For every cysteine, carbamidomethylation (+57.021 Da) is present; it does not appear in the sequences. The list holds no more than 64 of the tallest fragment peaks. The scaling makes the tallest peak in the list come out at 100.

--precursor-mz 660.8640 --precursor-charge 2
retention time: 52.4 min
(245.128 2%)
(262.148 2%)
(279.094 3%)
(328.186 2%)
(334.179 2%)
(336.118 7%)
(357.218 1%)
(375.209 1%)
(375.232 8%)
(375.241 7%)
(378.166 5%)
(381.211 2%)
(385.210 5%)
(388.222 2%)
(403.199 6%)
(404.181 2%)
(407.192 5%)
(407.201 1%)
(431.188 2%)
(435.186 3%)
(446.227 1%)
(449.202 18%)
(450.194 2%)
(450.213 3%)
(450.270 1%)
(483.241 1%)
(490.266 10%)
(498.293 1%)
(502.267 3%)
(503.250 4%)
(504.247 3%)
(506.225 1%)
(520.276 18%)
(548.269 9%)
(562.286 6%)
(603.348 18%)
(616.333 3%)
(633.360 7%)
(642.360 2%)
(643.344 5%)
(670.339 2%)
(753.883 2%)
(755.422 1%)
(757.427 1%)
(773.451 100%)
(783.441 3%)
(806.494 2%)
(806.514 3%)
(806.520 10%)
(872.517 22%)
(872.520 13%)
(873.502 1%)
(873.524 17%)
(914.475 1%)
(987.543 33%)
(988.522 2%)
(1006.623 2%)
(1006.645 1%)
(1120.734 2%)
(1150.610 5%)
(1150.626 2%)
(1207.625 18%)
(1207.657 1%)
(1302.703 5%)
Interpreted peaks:
245.128 → y2-NH3
262.148 → y2
279.094 → YD internal
328.186 → DVL internal
334.179 → b3
336.118 → GYD internal
357.218 → y3-H2O
375.232 → y3
378.166 → YDV internal
385.210 → DVLG internal
431.188 → b4-H2O
435.186 → GYDV internal
449.202 → b4
490.266 → y4
520.276 → a5
548.269 → b5
603.348 → y5
642.360 → y6-H2O
643.344 → b6-H2O
773.451 → y7
872.520 → y8
987.543 → y9
1150.610 → y10
1207.625 → y11
First choice: LGYDVLGLDLSR - 99%
Precursor error: +3.7 ppm; Explained intensity: 67%; Precursor neutral mass: 1319.713 Da

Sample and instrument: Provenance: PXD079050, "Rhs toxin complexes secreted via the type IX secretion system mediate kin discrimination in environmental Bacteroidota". Sample origin: Chryseobacterium nematophagum. Experimental condition: material: culture supernatant (secreted proteins); time: overnight culture; extract: TCA precipitation. The protease used was trypsin. Instrument for these spectra: timsTOF HT.